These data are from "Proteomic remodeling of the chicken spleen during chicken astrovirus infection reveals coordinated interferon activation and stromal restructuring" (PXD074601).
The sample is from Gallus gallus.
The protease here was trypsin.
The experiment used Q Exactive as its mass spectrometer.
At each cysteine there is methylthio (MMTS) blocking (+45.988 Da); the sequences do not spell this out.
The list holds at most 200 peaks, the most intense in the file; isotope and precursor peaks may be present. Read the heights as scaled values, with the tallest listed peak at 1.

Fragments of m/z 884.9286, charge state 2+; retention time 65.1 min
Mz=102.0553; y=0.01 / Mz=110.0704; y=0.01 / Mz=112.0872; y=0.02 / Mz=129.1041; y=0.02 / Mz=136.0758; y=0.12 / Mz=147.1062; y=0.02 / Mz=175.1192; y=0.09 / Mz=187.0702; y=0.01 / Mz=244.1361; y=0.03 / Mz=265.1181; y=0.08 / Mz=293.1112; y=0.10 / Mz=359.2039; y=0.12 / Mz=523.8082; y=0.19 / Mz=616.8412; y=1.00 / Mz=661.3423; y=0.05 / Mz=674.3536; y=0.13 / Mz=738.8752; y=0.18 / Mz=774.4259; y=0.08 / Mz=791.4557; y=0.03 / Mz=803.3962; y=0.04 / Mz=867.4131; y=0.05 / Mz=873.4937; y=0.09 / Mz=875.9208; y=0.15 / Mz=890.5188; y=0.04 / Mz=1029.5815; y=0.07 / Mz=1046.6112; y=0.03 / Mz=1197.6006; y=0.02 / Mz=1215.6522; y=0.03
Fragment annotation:
* 175.12 = y1+ +R
* 359.20 = y3+ +PS
* 791.46 = y6+ +LYR
* 890.52 = y7+ +V
* 1046.61 = y9+ +GV
* 523.81 = y9++
* 616.84 = y11++ +GE
* 674.35 = y12++ +D
* 738.88 = y13++ +E
* 803.40 = y14++ +E
* 293.11 = b2+ +YE
* 661.34 = y5-NH3+
* 774.43 = y6-NH3+
* 873.49 = y7-NH3+
* 1029.58 = y9-NH3+
* 1215.65 = y11-NH3+
* 265.12 = a2+
* 875.92 = prec-H2O++
* 187.07 = int(GE)
* 102.06 = imm E
* 112.09 = imm R-NH3
* 136.08 = imm Y
Best hit: YEEDGEGVVLYRPSR 99%
Modified residues: none
Calculated monoisotopic mass: 1767.8428 Da
Precursor error: -0.1 ppm
Cleavages seen: 9 of 14
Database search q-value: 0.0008
From protein: Protein disulfide-isomerase A3 (PDIA3, Q8JG64)
Residues: 194-208
Organism: Gallus gallus
Observed mass: 1767.843 Da
Order not shown by the fragments: G5-E6, G7-V8, L10-R12, P13-S14